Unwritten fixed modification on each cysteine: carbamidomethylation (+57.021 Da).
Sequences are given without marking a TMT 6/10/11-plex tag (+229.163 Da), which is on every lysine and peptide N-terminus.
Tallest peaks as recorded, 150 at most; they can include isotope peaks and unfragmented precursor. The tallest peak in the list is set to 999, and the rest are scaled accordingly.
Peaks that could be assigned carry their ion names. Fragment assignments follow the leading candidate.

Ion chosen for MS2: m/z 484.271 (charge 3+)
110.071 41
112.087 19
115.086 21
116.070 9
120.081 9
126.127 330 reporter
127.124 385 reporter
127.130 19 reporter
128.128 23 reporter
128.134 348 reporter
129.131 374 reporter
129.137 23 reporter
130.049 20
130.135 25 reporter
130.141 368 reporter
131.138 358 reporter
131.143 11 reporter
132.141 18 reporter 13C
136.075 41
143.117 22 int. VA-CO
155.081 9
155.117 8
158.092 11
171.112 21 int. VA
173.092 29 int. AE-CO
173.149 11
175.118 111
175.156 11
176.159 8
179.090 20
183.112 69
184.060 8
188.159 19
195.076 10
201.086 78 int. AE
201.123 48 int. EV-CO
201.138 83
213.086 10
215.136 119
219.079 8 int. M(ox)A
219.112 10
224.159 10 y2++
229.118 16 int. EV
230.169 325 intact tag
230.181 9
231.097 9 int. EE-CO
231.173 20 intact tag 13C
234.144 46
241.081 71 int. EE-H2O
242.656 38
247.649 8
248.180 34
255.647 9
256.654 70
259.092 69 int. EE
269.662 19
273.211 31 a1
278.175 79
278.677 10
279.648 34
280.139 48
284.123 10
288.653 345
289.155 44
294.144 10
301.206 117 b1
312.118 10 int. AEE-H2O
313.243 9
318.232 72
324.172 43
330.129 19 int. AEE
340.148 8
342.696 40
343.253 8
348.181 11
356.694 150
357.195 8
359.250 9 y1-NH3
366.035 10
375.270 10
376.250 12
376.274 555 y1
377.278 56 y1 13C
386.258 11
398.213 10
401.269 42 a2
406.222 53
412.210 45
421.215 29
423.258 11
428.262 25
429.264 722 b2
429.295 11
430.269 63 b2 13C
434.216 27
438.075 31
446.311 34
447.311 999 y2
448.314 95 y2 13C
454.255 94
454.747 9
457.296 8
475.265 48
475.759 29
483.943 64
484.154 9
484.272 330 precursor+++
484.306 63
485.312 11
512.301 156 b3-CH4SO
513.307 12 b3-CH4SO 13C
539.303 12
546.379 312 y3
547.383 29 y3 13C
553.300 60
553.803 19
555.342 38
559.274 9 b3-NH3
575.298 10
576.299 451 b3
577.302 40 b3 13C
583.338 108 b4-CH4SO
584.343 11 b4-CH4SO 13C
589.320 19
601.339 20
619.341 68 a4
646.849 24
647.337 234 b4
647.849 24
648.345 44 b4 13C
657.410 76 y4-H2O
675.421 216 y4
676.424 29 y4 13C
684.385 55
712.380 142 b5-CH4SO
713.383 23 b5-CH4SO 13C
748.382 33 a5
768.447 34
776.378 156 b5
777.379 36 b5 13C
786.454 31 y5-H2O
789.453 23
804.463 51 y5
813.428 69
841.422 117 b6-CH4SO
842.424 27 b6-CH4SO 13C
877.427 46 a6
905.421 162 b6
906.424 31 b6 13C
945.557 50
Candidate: AQM(ox)AEEVAK
P(correct): 99%
Next best: n/a
Mods: oxidation on M3; Formula: C56[13C]8H109N13[15N]2O20S; Calculated mass: 1449.7903 Da; Intensity explained: 75%; Bonds covered: 8 of 8; Protein match: Cilia- and flagella-associated protein 53 (CFAP53, A8IRJ7); Location: 395-403; Protein's organism: Chlamydomonas reinhardtii; Residues whose order the peaks leave open: none

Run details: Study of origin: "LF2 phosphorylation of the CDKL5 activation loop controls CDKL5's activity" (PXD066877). Organism(s): Chlamydomonas reinhardtii. Conditions of this sample: method: TMT 6-plex, Q Exactive Plus. Digestion enzyme: trypsin. These are HCD spectra.